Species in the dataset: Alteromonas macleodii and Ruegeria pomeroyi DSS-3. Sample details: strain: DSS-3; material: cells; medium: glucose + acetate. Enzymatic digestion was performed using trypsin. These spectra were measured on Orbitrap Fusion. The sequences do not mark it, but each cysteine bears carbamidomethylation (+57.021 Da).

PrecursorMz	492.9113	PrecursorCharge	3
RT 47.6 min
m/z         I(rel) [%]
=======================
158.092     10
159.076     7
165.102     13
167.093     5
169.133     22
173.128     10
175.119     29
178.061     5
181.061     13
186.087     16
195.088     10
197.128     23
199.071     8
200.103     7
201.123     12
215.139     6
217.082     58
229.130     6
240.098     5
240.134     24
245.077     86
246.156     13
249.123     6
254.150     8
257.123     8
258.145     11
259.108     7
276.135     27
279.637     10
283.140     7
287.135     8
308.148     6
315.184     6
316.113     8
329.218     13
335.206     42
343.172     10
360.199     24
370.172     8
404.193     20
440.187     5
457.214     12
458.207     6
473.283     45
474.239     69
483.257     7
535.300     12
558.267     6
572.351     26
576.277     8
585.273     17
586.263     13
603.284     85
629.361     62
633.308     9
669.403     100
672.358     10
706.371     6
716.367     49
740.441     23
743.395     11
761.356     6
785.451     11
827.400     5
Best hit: FQQATGQLENNAR [confident, 99%]
Elemental formula: C61H97N21O22
Share of listed intensity explained: 35%
Cleavages seen: 9 of 12
Residues whose order the peaks leave open: F1-Q2, A4-T5, G6-Q7
Assignments:
603.284,y5
474.239,y4
716.367,y6
175.119,y1
276.135,b2
360.199,y3
404.193,b3
585.273,y5-H2O
246.156,y2
586.263,y5-NH3
457.214,b4-H2O
158.092,y1-NH3
343.172,y3-NH3
287.135,internal-TGQ
576.277,b5
259.108,b2-NH3
229.130,y2-NH3
558.267,b5-H2O
761.356,b7
458.207,b4-NH3
827.400,y7-NH3
Probably co-isolated: DEAPVLNAR (2+), giving b2 245.077, b3 316.113, y4 473.283, y5 572.351, y6 669.403, y7 740.441